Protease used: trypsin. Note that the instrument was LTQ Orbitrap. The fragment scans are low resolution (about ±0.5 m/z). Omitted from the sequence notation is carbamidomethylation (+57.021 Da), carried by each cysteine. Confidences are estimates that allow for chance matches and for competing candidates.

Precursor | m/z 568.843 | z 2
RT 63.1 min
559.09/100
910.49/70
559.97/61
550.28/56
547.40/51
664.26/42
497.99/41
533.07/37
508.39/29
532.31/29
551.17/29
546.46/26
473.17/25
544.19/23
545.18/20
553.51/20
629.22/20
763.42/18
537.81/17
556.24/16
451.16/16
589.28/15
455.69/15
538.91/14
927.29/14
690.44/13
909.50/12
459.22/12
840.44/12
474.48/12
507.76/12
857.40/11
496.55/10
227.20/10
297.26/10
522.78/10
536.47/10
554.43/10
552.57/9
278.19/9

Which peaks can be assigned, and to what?
y3 +SGK(+6.02) (297.26) | y5 +PG (451.16) | y6 +G (508.39) | y8 +VG (664.26) | y9 +V (763.42) | y10 +F (910.49) | y10²⁺ (455.69) | b2 +II (227.20) | b4 +FV (473.17) | b6 +VG (629.22) | b9 +GPG (840.44) | b10 +S (927.29) | b10-H2O (909.50) | a5 (544.19)

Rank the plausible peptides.
IIFVVGGPGSGK(+6.02) 99%

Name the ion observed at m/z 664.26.
The ion y8 accounts for m/z 664.26: the last 8 residues (VGGPGSGK), charge 1+.